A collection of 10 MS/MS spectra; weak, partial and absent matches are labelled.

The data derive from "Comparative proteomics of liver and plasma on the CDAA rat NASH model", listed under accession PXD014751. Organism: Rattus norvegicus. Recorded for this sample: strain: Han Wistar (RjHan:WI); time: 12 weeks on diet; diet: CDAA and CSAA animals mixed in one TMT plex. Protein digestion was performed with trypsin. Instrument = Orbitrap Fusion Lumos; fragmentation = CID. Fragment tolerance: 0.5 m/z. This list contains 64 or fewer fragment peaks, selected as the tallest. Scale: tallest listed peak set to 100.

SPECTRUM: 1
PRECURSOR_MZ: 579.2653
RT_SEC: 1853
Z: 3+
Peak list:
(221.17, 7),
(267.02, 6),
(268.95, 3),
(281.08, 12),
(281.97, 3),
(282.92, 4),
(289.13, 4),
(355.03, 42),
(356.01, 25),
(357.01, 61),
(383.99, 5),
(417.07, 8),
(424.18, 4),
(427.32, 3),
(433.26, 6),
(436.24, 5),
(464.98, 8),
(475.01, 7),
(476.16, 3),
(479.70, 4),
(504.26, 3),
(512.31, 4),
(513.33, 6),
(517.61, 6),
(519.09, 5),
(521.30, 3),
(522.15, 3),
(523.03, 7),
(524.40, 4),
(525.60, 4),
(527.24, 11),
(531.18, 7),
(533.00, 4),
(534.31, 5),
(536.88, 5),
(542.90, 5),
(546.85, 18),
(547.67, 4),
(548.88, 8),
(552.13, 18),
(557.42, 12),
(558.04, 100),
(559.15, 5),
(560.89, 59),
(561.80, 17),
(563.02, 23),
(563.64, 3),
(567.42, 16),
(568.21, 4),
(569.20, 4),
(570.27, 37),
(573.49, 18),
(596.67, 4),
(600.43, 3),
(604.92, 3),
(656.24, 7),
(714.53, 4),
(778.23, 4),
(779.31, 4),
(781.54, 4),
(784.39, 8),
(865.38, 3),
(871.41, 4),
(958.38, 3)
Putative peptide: (tmt)-M(ox)ASENSSQETHNR, probability 0.90
Backbone bonds with an ion: 7 of 12; From protein: Glutamine-dependent NAD(+) synthetase (Nadsyn1, Q812E8); Location: 418-430
Ions assigned: 573.49 [precursor-18^3], 527.24 [y4], 784.39 [y6], 656.24 [y5], 536.88 [y9^2], 436.24 [y7^2], 289.13 [y2], 871.41 [y7], 479.70 [y8^2], 778.23 [b5], 958.38 [y8], 865.38 [b6]

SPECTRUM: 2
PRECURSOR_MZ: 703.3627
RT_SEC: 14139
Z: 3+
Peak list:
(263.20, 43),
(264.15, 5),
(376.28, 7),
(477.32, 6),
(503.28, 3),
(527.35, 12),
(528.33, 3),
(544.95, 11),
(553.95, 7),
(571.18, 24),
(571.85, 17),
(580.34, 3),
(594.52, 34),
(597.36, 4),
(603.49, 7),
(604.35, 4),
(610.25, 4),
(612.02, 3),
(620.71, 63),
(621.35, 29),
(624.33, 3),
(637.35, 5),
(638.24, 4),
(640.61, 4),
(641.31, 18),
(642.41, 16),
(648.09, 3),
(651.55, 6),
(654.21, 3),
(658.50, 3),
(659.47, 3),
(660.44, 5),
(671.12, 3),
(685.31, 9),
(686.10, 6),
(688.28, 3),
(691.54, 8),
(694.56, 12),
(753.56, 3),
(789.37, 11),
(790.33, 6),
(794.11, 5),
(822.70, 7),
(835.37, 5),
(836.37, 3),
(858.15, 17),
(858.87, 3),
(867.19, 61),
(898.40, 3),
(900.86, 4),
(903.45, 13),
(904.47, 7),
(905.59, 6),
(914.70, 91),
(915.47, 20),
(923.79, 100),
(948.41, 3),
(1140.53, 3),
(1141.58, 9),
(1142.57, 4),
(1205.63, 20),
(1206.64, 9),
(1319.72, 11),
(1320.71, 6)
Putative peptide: (tmt)-EESLM(ox)LGTVNPSTGALPF, probability 0.90
Backbone bonds with an ion: 7 of 17; From protein: Guanidino acid hydrolase, mitochondrial (Agmat, Q0D2L3); Location: 100-117
Ions assigned: 923.79 [b16^2], 914.70 [b16-18^2], 867.19 [b15^2], 263.20 [y2], 594.52 [b9-18^2], 1205.63 [b9], 858.15 [b15-18^2], 571.85 [y12-18^2], 903.45 [y9], 789.37 [y8], 1319.72 [b10], 1206.64 [b9 isotope], 376.28 [y3], 904.47 [y9 isotope], 603.49 [b9^2], 1320.71 [b10 isotope], 790.33 [y8 isotope], 835.37 [b5], 688.28 [b4], 948.41 [b6], 836.37 [b5 isotope]

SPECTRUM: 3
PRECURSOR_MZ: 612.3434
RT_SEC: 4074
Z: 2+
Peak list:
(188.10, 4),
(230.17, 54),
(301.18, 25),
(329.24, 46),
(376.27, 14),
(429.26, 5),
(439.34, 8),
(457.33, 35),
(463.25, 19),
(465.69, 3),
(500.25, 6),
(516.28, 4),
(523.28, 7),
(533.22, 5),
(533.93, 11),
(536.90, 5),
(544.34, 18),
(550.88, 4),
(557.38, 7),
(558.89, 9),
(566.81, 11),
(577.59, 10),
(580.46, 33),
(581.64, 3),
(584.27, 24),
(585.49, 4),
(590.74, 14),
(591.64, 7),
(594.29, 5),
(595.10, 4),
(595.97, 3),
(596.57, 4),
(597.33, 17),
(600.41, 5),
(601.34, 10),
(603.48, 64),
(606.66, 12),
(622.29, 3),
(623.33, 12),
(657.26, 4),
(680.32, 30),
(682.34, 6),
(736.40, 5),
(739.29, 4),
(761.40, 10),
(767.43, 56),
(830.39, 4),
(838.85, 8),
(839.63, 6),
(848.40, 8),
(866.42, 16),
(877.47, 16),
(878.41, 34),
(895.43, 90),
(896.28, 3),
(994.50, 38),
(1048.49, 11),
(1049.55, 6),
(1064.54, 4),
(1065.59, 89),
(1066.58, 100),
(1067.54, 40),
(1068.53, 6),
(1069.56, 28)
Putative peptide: (tmt)-VQSGC(cam)SK(tmt), probability 0.99
Backbone bonds with an ion: 6 of 6; From protein: Zinc transporter SLC39A7 (Slc39a7, Q6MGB4); Location: 370-376
Ions assigned: 895.43 [y6], 603.48 [precursor-18^2], 767.43 [y5], 329.24 [b1], 457.33 [b2], 878.41 [y6-17], 680.32 [y4], 301.18 [a1], 584.27 [b4-17], 463.25 [y2], 544.34 [b3], 877.47 [y6-18], 376.27 [y1], 623.33 [y3], 761.40 [b5], 601.34 [b4], 848.40 [b6], 429.26 [a2], 516.28 [a3], 830.39 [b6-18], 896.28 [y6 isotope]

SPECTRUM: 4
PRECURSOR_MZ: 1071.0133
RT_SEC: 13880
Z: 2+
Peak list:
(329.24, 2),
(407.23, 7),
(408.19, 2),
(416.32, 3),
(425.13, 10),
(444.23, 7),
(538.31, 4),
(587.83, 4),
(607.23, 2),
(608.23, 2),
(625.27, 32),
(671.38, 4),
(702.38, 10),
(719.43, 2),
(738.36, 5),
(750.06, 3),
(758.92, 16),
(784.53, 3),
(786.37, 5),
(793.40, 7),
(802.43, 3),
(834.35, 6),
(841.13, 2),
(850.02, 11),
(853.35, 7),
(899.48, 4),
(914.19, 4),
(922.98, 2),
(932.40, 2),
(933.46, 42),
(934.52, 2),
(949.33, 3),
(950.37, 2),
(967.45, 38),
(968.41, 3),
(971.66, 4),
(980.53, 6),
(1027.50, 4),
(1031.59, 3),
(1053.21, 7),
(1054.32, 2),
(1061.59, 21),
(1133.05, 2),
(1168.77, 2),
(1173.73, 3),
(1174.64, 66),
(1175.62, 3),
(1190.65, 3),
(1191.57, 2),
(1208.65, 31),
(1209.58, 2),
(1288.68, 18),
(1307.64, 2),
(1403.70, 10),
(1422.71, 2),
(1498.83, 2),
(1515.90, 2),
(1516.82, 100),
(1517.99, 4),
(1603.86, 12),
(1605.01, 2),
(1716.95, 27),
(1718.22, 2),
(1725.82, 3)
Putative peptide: (tmt)-WSTDDVQINDISLQDY, probability 0.99
Backbone bonds with an ion: 11 of 15; From protein: Small ribosomal subunit protein uS7 (Rps5, P24050); Location: 23-38
Ions assigned: 1516.82 [b11], 1174.64 [b8], 933.46 [b6], 967.45 [y8], 625.27 [y5], 1208.65 [y10], 1716.95 [b13], 1061.59 [b7], 1288.68 [b9], 1603.86 [b12], 425.13 [y3], 1403.70 [b10], 702.38 [b4-17], 853.35 [y7], 407.23 [y3-18], 834.35 [b5], 738.36 [y6], 1517.99 [b11 isotope], 538.31 [y4], 1725.82 [y15], 968.41 [y8 isotope], 1175.62 [b8 isotope], 416.32 [b1], 1190.65 [y10-18], 719.43 [b4], 934.52 [b6 isotope], 1307.64 [y11], 607.23 [y5-18], 1209.58 [y10 isotope], 1605.01 [b12 isotope], 1498.83 [b11-18], 1422.71 [y12]

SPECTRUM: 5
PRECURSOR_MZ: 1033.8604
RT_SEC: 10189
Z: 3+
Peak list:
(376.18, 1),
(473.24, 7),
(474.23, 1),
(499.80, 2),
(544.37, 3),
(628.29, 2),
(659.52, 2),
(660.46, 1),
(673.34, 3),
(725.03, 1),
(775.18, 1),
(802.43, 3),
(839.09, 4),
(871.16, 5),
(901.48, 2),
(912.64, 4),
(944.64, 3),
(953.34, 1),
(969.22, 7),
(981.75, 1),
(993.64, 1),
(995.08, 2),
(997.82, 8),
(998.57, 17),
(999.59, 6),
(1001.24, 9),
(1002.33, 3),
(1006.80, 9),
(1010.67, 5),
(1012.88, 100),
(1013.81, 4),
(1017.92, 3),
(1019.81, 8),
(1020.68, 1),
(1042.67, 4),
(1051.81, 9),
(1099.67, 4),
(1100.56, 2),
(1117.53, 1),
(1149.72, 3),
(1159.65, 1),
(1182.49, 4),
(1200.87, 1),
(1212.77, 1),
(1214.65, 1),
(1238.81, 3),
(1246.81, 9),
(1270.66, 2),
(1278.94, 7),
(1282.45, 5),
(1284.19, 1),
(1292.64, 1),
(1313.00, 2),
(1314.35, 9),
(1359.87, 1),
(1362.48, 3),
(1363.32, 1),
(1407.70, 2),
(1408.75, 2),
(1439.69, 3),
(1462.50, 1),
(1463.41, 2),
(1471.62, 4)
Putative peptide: (tmt)-M(ox)VGSYGPRPEEYEFLTPVEEAPK(tmt), probability 0.98
Backbone bonds with an ion: 9 of 22; From protein: Rho GDP dissociation inhibitor beta (Arhgdib, A0A8I5ZXI2); Location: 184-206
Ions assigned: 998.57 [y7], 1051.81 [b16^2], 1001.24 [b15^2], 1314.35 [b21^2], 473.24 [y2], 1278.94 [b20^2], 999.59 [y7 isotope], 871.16 [b13^2], 1099.67 [y8], 1042.67 [b16-18^2], 544.37 [y3], 802.43 [y5], 944.64 [b14^2], 1149.72 [b18^2], 673.34 [y4], 1313.00 [y21^2], 995.08 [y15-18^2], 1100.56 [y8 isotope], 474.23 [y2 isotope]

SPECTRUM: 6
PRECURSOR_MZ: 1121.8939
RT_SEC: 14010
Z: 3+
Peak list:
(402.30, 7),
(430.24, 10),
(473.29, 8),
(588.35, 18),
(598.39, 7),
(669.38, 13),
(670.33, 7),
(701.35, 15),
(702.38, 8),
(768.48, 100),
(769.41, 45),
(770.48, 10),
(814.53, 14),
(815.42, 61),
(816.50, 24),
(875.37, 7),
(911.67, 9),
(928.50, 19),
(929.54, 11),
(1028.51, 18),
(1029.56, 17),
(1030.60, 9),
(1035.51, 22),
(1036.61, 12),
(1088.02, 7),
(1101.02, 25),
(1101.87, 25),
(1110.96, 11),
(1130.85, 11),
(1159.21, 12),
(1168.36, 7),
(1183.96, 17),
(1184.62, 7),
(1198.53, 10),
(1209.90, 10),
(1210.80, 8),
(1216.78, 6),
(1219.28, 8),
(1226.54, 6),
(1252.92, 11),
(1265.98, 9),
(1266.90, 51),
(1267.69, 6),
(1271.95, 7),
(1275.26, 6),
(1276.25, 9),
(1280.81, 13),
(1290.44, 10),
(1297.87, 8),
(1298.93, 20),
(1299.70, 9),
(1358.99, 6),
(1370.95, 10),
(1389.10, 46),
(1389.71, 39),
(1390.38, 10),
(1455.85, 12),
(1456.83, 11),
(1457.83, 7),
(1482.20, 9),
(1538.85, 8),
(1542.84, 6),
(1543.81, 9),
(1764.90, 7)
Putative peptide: (tmt)-TVPAAVPGIC(cam)FLSGGM(ox)SEEDATLNLN(deam)AINR, probability 0.85 / (tmt)-TVPAAVPGIC(cam)FLSGGM(ox)SEEDATLNLNAIN(deam)R, probability 0.10
Backbone bonds with an ion: 15 of 29; From protein: Fructose-bisphosphate aldolase (Aldob, F7FHU2); Location: 291-320
Ions assigned (top candidate): 768.48 [b6], 815.42 [y7], 1389.10 [b25^2], 769.41 [b6 isotope], 816.50 [y7 isotope], 1035.51 [b9], 1298.93 [y24^2], 928.50 [y8], 588.35 [y5], 1029.56 [y9], 701.35 [y6], 669.38 [b5], 1036.61 [b9 isotope], 1455.85 [b12], 1159.21 [b21-18^2], 929.54 [y8 isotope], 1456.83 [b12 isotope], 430.24 [b2], 1198.53 [y11-17], 1482.20 [b27^2], 911.67 [y17^2], 1030.60 [y9 isotope], 473.29 [y4], 702.38 [y6 isotope], 1764.90 [y16], 598.39 [b4], 1168.36 [b21^2], 670.33 [b5 isotope], 1275.26 [b23^2], 1542.84 [b13]

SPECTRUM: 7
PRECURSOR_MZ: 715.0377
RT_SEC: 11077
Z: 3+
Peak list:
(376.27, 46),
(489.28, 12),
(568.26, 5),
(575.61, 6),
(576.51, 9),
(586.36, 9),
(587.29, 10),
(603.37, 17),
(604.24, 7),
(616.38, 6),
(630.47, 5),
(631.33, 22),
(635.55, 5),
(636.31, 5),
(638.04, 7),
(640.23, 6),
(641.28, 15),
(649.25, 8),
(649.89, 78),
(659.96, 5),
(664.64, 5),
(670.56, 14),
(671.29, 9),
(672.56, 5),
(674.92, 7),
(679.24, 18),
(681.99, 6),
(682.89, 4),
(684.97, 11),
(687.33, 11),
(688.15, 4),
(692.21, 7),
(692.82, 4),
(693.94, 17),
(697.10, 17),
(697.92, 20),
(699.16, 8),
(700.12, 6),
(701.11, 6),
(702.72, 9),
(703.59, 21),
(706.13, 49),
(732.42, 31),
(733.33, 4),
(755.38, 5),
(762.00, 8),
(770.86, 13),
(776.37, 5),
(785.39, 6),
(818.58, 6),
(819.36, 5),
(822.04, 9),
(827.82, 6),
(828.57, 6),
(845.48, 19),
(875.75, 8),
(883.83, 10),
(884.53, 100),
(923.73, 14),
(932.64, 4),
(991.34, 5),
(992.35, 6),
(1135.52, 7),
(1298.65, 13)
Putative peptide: (tmt)-VGN(deam)DSFGNNYIENLK(tmt), probability 0.85 / (tmt)-VGNDSFGN(deam)NYIENLK(tmt), probability 0.05
Backbone bonds with an ion: 8 of 14
Ions assigned (top candidate): 884.53 [b14^2], 649.89 [b10^2], 706.13 [b11^2], 376.27 [y1], 732.42 [y4], 845.48 [y5], 603.37 [y3], 641.28 [b10-18^2 or b10-17^2], 1298.65 [b10], 770.86 [b12^2], 489.28 [y2], 586.36 [y3-17], 822.04 [y12^2], 604.24 [y3 isotope], 1135.52 [b9], 827.82 [b13^2], 616.38 [b4], 755.38 [y11-18^2], 568.26 [b9^2], 733.33 [y4 isotope]

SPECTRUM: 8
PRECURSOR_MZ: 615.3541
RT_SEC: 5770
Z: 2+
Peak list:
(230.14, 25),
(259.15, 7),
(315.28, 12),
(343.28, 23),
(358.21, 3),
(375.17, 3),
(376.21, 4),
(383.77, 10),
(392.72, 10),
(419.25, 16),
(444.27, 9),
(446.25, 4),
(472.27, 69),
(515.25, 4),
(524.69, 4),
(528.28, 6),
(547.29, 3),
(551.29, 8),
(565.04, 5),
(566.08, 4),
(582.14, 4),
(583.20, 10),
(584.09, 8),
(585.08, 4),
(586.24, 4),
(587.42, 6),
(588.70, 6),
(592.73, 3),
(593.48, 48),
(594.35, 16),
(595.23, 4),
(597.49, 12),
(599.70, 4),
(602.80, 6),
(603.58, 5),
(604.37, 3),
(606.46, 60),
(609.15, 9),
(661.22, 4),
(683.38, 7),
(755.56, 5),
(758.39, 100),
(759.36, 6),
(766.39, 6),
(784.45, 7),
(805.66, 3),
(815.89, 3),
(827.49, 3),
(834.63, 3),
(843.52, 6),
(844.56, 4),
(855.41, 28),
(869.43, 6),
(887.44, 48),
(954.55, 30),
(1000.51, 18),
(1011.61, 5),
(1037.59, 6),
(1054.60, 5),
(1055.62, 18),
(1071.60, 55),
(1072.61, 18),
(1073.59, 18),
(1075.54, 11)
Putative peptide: (tmt)-IEPNTAVTR, probability 0.99
Backbone bonds with an ion: 7 of 8; From protein: 4-hydroxy-2-oxoglutarate aldolase, mitochondrial (Hoga1, A6JHA2); Location: 267-275
Ions assigned: 758.39 [y7], 472.27 [b2], 606.46 [precursor-18^2], 887.44 [y8], 954.55 [b7], 855.41 [b6], 343.28 [b1], 1055.62 [b8], 315.28 [a1], 444.27 [a2], 551.29 [b3-18], 784.45 [b5], 683.38 [b4], 259.15 [y2-17], 759.36 [y7 isotope], 869.43 [y8-18], 766.39 [b5-18], 1037.59 [b8-18], 446.25 [y4], 547.29 [y5], 358.21 [y3-17], 375.17 [y3], 827.49 [a6]

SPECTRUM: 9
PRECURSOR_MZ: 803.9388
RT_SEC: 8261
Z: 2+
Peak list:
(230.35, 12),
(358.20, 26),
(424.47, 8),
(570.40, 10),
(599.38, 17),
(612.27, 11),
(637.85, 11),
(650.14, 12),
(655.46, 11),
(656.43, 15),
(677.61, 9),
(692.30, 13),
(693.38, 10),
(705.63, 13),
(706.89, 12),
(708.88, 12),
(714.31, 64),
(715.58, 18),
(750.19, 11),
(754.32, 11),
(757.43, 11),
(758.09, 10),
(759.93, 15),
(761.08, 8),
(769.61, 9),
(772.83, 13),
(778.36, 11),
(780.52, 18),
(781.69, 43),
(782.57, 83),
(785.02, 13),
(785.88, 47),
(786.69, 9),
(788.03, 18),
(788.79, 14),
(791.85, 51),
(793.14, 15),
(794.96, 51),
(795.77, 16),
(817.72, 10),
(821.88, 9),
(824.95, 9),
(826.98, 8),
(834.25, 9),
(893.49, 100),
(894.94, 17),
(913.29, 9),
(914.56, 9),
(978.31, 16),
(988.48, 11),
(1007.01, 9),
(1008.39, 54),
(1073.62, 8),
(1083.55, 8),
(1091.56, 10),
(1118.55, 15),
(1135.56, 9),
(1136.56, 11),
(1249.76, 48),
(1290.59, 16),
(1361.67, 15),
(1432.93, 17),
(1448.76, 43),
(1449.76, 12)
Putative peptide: (tmt)-QLQDLSFQTAAR, probability 0.99
Backbone bonds with an ion: 9 of 11
Ions assigned: 893.49 [y8], 714.31 [b4], 1008.39 [y9], 794.96 [precursor-18^2], 1249.76 [y11], 358.20 [b1], 780.52 [y7], 1432.93 [b11], 599.38 [b3], 1290.59 [b9], 1361.67 [b10], 1118.55 [y10-18], 1136.56 [y10], 914.56 [b6]

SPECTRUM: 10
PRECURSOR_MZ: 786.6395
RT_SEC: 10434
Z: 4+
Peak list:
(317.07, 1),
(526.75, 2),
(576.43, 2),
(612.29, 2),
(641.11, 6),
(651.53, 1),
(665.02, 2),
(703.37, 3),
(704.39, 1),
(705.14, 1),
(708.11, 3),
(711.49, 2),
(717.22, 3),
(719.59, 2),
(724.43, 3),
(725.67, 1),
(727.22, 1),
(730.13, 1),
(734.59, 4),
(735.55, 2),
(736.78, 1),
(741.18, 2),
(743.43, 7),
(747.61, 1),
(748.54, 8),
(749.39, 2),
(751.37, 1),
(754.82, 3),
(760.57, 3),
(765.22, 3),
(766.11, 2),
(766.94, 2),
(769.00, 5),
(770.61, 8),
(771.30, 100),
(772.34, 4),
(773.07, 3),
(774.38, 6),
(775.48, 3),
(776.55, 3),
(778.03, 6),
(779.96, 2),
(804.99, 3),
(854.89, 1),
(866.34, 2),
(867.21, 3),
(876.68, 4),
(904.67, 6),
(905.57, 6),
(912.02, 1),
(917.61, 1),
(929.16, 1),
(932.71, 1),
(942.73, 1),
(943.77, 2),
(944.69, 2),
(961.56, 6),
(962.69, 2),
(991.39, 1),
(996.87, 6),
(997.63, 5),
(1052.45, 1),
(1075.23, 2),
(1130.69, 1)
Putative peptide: (tmt)-TTDGVYEGVAIGGDRYPGSTFMDHVLR isolated at M+1, probability 0.80 / (tmt)-TTDGVYEGVAIGGDR(cit)YPGSTFMDHVLR, probability 0.05 / other, probability 0.15
From protein: ATP-citrate synthase (Acly, P16638); Location: 676-702
Ions assigned (top candidate): 703.37 [b5], 704.39 [b5 isotope]